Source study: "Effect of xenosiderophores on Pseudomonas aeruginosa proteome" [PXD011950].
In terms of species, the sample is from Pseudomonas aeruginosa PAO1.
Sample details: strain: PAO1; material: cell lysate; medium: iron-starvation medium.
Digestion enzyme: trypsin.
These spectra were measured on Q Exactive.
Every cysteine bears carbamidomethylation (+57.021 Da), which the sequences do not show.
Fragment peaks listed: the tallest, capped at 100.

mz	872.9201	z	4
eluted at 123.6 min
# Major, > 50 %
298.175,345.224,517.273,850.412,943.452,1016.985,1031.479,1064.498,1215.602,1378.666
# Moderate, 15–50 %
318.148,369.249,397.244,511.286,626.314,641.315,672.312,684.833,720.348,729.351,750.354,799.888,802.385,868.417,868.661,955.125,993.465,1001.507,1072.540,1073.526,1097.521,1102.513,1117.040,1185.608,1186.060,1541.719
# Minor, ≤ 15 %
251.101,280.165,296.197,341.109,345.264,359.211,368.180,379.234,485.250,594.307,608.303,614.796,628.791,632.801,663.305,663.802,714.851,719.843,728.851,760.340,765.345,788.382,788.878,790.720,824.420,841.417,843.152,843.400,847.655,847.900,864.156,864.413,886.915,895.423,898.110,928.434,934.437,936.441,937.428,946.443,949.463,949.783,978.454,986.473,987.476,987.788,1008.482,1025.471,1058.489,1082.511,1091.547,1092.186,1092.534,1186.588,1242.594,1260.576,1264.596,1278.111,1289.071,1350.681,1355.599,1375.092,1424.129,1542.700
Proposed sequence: TPVVNN(+0.98)GGGHANHSLFWTVMSPQGGGRPDGDLGR, 95%
Mods: deamidation on N6; Calculated monoisotopic mass: 3487.6440 Da; Precursor mass error: +2.1 ppm; Explained intensity: 70%; Bonds covered: 21 of 33; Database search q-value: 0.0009; Protein: Superoxide dismutase [Mn] (sodA, P53652); Neutral mass: 3487.651 Da
Ions assigned: b3-18 = 280.165, internal-PVV = 296.197, b3 = 298.175, internal-VMS = 318.148, y3 = 345.224, a4 = 369.249, b4-18 = 379.234, b4 = 397.244, internal-HSLF = 485.250, b5 = 511.286, y5 = 517.273, b6-18 = 608.303, b6 = 626.314, b13^2 = 628.791, y13-17^2 = 632.801, y13^2 = 641.315, b14-18^2 = 663.305, b14^2 = 672.312, y14^2 = 684.833, b15-18^2 = 719.843, b15-18^2 M+1 = 720.348, b15^2 = 728.851, y7 = 729.351, y15^2 = 750.354, y22^3 = 790.720, y16^2 = 799.888, b16^2 = 802.385, y33^4 = 847.655, y33^4 M+1 = 847.900, y17^2 = 850.412, precursor-18^4 = 868.417, precursor-17^4 = 868.661, b17-17^2 = 886.915, b17^2 = 895.423, b10 = 934.437, b18-17^2 = 937.428, y18^2 = 943.452, y28^3 = 955.125, b19-18^2 = 986.473, y29^3 = 993.465, y19^2 = 1016.985, y30^3 = 1031.479, y31^3 = 1064.498, y20^2 = 1073.526, y32^3 = 1097.521, y21^2 = 1117.040, y23^2 = 1242.594, y13-17 = 1264.596, y24^2 = 1278.111